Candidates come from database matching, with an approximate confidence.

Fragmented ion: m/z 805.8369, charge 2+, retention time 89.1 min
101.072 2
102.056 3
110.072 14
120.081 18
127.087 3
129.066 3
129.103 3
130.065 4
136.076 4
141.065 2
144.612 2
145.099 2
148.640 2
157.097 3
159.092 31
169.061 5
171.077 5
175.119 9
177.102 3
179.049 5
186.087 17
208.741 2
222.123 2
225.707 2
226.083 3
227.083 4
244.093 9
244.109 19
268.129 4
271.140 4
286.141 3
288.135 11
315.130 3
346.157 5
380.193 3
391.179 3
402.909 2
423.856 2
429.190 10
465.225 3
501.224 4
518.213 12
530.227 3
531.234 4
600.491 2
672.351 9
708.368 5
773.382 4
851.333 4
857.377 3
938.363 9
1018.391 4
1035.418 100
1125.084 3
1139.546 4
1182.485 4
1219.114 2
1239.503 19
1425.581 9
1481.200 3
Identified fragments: 1035.418 [y8], 159.092 [immonium W], 244.109 [int WG], 1239.503 [y10], 120.081 [immonium F], 186.087 [b2], 518.213 [y8++], 429.190 [b4], 938.363 [y7], 1425.581 [y11], 179.049 [y1], 169.061 [b2-NH3], 501.224 [int PSC(+57.02)R], 851.333 [y6], 1182.485 [y9], 1018.391 [y8-NH3], 391.179 [int WGF], 530.227 [b9-NH3++], 101.072 [immonium Q]
Proposed peptide: GQWGFPSC(+57.02)RPC(+57.02)VC(+57.02)
How sure: firm
Modified residues: carbamidomethylation on C8, carbamidomethylation on C11 and carbamidomethylation on C13
Error: +0.3 ppm
Backbone bonds with an ion: 7 of 12
Protein match: Laminin subunit beta-2 (LAMB2, P55268)
Residues: 867-879
Peptide ends: one end was not made by the enzyme

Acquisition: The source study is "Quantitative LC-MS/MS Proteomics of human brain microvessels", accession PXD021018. Sample species: Homo sapiens. Sample conditions: material: brain microvessels; extract: tryptic peptides (FASP). The digestion used trypsin. Instrument: Q Exactive HF, HCD.